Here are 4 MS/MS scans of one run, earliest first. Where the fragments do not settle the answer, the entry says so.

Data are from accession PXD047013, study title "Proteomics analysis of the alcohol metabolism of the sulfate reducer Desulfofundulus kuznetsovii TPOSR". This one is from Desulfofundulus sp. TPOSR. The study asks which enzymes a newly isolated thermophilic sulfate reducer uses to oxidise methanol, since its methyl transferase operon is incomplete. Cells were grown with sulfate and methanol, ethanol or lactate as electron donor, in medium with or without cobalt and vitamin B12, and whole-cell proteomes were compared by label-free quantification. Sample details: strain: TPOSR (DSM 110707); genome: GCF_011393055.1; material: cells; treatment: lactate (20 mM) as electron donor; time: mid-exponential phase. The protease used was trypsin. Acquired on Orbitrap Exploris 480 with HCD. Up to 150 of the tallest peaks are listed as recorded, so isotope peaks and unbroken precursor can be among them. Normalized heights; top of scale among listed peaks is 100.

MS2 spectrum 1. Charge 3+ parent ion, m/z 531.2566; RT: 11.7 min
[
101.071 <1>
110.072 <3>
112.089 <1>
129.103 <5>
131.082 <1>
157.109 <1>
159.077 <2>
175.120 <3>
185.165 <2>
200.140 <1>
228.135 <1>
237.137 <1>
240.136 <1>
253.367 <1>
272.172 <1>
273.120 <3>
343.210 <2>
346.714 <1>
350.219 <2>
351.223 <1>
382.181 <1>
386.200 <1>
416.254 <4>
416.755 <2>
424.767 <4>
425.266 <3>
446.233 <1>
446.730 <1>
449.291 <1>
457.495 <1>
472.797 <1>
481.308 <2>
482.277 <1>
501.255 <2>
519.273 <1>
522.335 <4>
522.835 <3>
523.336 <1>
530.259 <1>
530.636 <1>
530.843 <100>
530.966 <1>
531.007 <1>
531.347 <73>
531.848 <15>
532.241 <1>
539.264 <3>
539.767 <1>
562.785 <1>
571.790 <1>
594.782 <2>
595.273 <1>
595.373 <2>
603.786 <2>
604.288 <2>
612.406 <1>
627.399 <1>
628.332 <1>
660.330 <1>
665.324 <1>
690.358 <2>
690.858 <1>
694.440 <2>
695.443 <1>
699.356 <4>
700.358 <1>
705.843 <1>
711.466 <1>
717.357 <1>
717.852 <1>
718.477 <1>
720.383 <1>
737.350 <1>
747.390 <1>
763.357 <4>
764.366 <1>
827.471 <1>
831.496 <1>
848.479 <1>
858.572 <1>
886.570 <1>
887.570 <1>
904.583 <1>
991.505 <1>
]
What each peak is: 175.120 y1, 519.273 y4, 763.357 y6, 382.181 y6^2, 446.233 y7^2, 539.264 y9^2, 603.786 y10^2, 660.330 y11^2, 717.357 y12^2, 159.077 b2, 273.120 b3, 386.200 b4, 157.109 y1-18, 699.356 y6-64, 571.790 y10-64^2, 594.782 y10-18^2, 595.273 y10-17^2, 628.332 y11-64^2, 737.350 y13-17^2, 131.082 a2, 112.089 Imm-R-17, 539.767 y9^2 M+1, 604.288 y10^2 M+1, 700.358 y6-64 M+1, 764.366 y6 M+1
Possible sequences:
* TGNLEGEKPM(ox)W(ox)AAR, probability 65%

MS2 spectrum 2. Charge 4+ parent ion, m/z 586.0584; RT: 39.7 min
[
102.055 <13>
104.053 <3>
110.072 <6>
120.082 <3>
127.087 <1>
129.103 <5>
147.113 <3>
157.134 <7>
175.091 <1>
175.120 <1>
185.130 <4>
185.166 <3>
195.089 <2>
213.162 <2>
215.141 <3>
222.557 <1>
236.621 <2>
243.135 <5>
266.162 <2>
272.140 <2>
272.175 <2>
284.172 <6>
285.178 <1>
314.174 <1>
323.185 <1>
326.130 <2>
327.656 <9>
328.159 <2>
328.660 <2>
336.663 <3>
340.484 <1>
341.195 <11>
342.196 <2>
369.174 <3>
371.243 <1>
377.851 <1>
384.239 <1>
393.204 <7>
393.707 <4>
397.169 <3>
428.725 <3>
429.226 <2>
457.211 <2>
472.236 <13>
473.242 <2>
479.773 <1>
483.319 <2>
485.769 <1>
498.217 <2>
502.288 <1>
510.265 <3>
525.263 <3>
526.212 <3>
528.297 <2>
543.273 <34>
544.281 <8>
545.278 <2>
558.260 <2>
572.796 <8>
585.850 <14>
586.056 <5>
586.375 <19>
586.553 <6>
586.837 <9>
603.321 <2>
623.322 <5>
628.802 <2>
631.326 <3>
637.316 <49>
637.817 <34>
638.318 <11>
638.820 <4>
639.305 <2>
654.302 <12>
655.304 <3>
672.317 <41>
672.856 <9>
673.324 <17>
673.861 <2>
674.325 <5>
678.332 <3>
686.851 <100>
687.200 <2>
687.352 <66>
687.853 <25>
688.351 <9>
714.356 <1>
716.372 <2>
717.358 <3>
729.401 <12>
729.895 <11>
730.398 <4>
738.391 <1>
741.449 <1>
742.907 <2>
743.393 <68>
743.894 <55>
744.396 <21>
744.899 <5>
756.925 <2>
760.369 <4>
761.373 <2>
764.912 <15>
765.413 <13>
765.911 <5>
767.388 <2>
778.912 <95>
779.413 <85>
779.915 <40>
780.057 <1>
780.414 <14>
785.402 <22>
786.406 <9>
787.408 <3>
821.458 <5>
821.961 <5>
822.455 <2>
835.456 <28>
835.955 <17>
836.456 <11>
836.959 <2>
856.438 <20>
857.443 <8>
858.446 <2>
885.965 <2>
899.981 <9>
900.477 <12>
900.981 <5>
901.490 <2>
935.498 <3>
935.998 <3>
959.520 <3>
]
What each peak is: no ion series assigned
Possible sequences: no peptide assigned

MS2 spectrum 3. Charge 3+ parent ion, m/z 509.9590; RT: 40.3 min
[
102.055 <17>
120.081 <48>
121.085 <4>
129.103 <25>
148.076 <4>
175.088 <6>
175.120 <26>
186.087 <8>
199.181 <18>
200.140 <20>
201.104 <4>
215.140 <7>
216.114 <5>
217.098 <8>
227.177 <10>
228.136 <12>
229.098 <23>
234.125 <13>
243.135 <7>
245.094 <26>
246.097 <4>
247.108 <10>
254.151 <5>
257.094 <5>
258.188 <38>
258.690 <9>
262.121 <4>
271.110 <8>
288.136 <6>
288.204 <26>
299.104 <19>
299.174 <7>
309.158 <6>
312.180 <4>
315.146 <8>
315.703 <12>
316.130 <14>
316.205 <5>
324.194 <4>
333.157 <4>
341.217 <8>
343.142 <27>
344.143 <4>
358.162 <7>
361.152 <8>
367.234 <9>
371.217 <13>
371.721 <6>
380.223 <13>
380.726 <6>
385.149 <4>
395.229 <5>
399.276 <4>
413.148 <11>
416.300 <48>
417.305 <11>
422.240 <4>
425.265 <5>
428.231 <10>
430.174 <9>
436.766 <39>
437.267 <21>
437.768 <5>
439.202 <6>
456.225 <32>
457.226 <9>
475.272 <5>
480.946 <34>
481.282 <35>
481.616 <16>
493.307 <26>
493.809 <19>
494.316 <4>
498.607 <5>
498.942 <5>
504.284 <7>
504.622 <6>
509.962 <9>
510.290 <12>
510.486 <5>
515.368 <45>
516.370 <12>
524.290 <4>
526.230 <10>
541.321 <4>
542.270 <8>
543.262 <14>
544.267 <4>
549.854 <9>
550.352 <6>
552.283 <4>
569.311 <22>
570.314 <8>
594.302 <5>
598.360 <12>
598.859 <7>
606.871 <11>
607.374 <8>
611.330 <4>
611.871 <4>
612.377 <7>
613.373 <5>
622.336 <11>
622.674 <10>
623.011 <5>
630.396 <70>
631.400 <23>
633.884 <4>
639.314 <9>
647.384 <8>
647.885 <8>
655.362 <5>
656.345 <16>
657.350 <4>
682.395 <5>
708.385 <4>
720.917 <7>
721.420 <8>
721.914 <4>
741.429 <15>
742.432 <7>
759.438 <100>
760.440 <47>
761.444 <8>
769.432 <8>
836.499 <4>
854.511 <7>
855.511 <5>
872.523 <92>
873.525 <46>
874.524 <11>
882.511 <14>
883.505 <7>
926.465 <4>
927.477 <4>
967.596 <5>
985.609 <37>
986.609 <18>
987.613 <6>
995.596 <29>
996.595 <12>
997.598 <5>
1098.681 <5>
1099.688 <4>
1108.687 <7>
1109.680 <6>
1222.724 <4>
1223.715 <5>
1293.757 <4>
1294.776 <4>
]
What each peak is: 175.120 y1, 288.204 y2, 416.300 y3, 515.368 y4, 258.188 y4^2, 630.396 y5, 315.703 y5^2, 759.438 y6, 380.223 y6^2, 872.523 y7, 436.766 y7^2, 985.609 y8, 493.307 y8^2, 549.854 y9^2, 606.871 y10^2, 245.094 b2, 316.130 b3, 430.174 b4, 543.262 b5, 656.345 b6, 769.432 b7, 399.276 y3-17, 200.140 y3-17^2, 741.429 y6-18, 371.217 y6-18^2, 854.511 y7-18, 967.596 y8-18, 598.360 y10-17^2, 299.104 b3-17, 413.148 b4-17, 526.230 b5-17, 639.314 b6-17, 217.098 a2, 288.136 a3, 504.284 parent-17^3, 509.962 parent^3, 186.087 AN internal, 199.181 LL-28 internal, 215.140 LE-28 internal, 227.177 LL internal, 228.136 NL internal, 243.135 LE internal, 299.174 ANL internal, 333.157 FAN internal, 341.217 NLL internal, 358.162 LED internal, 102.055 Imm-E, 120.081 Imm-F, 121.085 Imm-F M+1, 246.097 b2 M+1, 258.690 y4^2 M+1, 316.205 y5^2 M+1, 371.721 y6-18^2 M+1, 380.726 y6^2 M+1, 417.305 y3 M+1, 437.267 y7^2 M+1, 437.768 y7^2 M+2, 493.809 y8^2 M+1, 494.316 y8^2 M+2, 504.622 parent-17^3 M+1, 516.370 y4 M+1, 544.267 b5 M+1, 550.352 y9^2 M+1, 598.859 y10-17^2 M+1, 607.374 y10^2 M+1, 631.400 y5 M+1, 657.350 b6 M+1, 742.432 y6-18 M+1, 760.440 y6 M+1, 761.444 y6 M+2, 855.511 y7-18 M+1, 873.525 y7 M+1, 874.524 y7 M+2, 986.609 y8 M+1, 987.613 y8 M+2
Possible sequences:
* N(-nh3)FANLLLEDVKIR, probability 60%
* NFAN(-nh3)LLLEDVKIR, probability 15%
These differ only in where the modification sits.

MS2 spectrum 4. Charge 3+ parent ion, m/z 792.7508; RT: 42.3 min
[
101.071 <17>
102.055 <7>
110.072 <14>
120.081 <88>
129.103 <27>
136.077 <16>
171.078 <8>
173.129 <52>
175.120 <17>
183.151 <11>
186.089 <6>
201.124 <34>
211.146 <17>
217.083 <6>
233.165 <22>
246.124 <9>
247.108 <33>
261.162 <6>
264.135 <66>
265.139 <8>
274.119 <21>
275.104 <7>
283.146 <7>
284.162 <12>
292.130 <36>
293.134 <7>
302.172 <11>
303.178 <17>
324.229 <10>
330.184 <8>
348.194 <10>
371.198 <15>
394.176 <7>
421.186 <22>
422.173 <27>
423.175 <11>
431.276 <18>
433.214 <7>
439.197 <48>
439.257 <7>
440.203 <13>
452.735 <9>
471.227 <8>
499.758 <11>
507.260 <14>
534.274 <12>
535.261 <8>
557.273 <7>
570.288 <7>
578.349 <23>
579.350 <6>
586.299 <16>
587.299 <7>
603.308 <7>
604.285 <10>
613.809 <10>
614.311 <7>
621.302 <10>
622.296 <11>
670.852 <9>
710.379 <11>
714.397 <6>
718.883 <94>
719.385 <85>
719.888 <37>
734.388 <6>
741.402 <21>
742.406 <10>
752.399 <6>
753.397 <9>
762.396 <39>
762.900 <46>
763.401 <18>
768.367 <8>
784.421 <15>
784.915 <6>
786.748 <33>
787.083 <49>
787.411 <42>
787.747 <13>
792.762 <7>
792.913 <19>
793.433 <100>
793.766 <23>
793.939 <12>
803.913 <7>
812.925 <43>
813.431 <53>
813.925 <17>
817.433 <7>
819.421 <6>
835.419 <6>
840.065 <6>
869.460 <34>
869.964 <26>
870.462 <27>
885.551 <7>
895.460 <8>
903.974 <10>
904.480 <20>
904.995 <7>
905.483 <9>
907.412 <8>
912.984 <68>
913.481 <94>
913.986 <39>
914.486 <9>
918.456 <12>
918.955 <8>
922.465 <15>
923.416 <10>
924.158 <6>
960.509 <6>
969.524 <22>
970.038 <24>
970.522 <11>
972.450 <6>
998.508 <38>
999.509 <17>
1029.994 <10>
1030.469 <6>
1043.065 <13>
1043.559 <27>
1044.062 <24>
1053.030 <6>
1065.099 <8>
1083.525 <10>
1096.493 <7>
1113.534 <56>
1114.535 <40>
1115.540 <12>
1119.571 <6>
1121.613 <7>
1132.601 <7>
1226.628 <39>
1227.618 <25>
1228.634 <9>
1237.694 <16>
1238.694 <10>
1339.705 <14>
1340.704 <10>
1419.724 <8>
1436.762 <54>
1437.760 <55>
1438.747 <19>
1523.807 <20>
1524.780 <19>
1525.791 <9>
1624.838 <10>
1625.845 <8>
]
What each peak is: no ion series assigned
Possible sequences: no peptide assigned